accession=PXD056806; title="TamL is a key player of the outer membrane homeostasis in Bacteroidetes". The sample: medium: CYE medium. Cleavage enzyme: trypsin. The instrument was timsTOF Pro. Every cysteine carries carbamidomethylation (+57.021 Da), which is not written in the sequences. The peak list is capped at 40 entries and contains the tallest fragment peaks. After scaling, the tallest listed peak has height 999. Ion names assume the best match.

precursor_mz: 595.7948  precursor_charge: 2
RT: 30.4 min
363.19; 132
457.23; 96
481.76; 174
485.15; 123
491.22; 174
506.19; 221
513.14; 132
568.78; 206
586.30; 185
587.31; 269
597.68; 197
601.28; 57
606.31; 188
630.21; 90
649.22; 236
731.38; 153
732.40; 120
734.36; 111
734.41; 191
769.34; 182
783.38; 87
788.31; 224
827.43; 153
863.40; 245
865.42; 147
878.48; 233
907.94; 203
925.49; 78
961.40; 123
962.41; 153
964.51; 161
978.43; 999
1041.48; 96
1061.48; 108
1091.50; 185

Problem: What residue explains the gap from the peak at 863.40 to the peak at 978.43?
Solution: Difference 115.03, in line with aspartate (D) (residue mass 115.03).

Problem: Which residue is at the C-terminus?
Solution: Lysine [K].

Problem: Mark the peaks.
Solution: 363.19 = y3; 457.23 = b4; 587.31 = y5-H2O; 734.36 = y6; 863.40 = y7; 961.40 = y8-NH3; 978.43 = y8

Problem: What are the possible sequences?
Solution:
  VLDEEELESK (prob. 99%)

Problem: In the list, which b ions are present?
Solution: b4.

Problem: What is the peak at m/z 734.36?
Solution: At m/z 734.36: y6, corresponding to the last 6 residues (EELESK), charge 1+.